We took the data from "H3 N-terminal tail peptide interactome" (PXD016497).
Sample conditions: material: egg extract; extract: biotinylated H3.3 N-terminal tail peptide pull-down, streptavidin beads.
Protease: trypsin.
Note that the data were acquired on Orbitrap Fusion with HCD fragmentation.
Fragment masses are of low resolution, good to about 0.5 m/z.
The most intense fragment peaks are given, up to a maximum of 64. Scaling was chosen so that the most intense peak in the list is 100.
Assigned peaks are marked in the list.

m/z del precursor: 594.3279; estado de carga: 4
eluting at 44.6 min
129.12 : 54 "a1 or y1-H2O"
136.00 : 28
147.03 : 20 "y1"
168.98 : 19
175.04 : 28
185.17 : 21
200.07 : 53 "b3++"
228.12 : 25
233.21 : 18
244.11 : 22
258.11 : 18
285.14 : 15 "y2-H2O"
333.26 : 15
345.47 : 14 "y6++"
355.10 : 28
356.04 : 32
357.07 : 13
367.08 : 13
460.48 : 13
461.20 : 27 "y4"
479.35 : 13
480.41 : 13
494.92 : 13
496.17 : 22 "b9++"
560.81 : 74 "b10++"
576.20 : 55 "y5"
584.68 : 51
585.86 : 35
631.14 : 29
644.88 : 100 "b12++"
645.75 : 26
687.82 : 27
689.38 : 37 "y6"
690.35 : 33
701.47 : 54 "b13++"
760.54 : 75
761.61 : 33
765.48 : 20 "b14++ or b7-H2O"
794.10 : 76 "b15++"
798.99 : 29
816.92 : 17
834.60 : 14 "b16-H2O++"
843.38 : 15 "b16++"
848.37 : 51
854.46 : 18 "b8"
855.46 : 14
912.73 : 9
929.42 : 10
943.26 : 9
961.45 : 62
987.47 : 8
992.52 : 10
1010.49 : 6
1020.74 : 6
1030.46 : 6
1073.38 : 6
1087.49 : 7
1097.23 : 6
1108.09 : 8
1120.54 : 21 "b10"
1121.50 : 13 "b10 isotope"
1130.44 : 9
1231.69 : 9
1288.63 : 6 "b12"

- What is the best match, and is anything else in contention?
  RLEAELAAHEPAIQGVLDTGRK
Confidence: confident
Other contenders: none in contention

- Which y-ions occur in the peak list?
  y1, y4, y5 and y6.

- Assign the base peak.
  m/z 644.88 is labelled b12++, which refers to the first 12 residues (RLEAELAAHEPA), charge 2+.